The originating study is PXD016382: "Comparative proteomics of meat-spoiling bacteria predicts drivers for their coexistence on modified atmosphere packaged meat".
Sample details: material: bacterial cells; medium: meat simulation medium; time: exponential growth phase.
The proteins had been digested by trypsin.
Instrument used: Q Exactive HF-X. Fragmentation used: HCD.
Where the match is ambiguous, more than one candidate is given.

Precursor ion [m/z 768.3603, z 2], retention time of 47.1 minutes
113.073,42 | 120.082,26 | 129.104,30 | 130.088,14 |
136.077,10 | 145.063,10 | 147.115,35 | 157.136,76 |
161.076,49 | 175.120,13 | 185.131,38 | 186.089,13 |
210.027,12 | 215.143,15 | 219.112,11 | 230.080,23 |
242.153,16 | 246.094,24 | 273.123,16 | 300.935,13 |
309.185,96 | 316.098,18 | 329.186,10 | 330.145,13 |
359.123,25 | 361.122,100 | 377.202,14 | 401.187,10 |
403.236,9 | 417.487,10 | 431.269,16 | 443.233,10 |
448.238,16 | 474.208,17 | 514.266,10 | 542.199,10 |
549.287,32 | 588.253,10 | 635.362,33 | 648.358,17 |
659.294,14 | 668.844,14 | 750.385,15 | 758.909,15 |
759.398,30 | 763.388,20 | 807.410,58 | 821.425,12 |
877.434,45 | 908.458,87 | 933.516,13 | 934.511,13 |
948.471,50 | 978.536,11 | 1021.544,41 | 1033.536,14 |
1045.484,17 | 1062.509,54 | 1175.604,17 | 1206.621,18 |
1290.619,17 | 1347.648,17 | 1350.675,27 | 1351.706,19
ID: (cam)-MGDLNANDVTAAMR - 80%; or M(cam)GDLNANDVTAAMR - 5%
The doubt is over which residue is modified.
Protein match: Large ribosomal subunit protein uL11 (rplK, A0AB35G1E5); Species: Leuconostoc gelidum
Annotation, assuming the first: a1 161.076 | y1 175.120 | b2 246.094 | b3 361.122 | y3 377.202 | y4 448.238 | b4 474.208 | y5 549.287 | b5 588.253 | y6 648.358 | b6 659.294 | y7 763.388 | y8 877.434 | y9 948.471 | y10-NH3 1045.484 | y10 1062.509 | y11 1175.604 | y12 1290.619 | y13 1347.648